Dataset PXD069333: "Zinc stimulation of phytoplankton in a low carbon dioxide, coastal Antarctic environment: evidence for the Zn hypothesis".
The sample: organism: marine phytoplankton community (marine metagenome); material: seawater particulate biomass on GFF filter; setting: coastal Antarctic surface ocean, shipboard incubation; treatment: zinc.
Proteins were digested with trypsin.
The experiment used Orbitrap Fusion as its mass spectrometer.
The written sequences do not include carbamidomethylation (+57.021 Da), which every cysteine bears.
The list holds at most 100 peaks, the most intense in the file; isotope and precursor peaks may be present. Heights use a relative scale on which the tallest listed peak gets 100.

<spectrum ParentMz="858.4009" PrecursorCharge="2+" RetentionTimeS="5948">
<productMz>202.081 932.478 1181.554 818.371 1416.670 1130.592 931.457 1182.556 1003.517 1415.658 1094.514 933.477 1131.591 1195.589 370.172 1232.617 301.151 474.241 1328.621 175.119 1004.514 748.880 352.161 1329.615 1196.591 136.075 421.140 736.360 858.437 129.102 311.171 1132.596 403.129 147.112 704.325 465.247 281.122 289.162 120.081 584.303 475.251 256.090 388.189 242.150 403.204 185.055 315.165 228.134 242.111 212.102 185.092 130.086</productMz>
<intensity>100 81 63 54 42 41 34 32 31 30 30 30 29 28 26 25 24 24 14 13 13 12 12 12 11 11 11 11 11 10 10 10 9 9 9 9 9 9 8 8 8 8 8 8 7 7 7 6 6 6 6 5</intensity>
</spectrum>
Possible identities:
  SNVSAYFHYMNINR, good
Mods: none; Precursor error: -0.8 ppm; Observed mass: 1714.787 Da
Peak labels: 120.081 = imm. F; 136.075 = imm. Y; 175.119 = y1; 185.055 = b2-NH3; 202.081 = b2; 289.162 = y2; 301.151 = b3; 370.172 = b4-H2O; 388.189 = b4; 1094.514 = y8; 1328.621 = y10; 1329.615 = y10 iso1; 1415.658 = y11; 1416.670 = y11 iso1